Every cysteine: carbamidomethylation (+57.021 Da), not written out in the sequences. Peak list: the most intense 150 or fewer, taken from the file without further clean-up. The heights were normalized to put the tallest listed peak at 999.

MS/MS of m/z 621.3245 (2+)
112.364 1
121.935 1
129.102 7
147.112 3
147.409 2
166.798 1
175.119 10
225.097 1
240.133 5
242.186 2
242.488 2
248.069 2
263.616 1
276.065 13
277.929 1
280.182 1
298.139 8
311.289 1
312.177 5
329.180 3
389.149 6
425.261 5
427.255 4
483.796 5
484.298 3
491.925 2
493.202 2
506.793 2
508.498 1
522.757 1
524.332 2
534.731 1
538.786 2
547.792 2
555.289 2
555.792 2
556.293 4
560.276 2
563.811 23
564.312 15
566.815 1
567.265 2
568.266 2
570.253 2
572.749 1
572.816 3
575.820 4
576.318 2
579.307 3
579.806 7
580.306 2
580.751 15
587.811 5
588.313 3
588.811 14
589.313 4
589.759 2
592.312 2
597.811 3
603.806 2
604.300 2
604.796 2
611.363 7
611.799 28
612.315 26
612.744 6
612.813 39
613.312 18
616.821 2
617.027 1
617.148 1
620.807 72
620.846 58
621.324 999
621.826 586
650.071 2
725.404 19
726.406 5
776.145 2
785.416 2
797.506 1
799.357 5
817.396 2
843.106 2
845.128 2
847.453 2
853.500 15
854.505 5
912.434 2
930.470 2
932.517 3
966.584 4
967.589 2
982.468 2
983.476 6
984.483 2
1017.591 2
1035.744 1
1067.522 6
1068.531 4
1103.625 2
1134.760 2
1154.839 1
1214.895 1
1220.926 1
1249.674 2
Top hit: DCIKNSVLHR, very high
Chemical formula: C51H88N18O16S
Theoretical neutral mass: 1240.6346 Da
Explained intensity: 84%
Neutral mass: 1240.634 Da
Peak identities:
- y1, 175.12
- internal IK, 242.19
- a2, 248.07
- b2, 276.07
- y2, 312.18
- b3, 389.15
- y3, 425.26
- y7^2+, 427.26
- y8^2+, 483.80
- y8^2+ 13C, 484.30
- y4, 524.33
- y9^2+, 563.81
- y9^2+ 13C, 564.31
- y5, 611.36
- precursor-H2O^2+, 612.32
- precursor-NH3^2+, 612.81
- precursor-NH3^2+ 13C, 613.31
- precursor^2+, 621.32
- precursor^2+ 13C, 621.83
- y6, 725.40
- y6 13C, 726.41
- y7, 853.50
- y7 13C, 854.51
- b8, 930.47
- y8, 966.58
- y8 13C, 967.59
- b9, 1067.52
- b9 13C, 1068.53

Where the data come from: Sample conditions: run type: standard. Fragmentation was carried out by HCD. Origin: chemical peptide synthesis.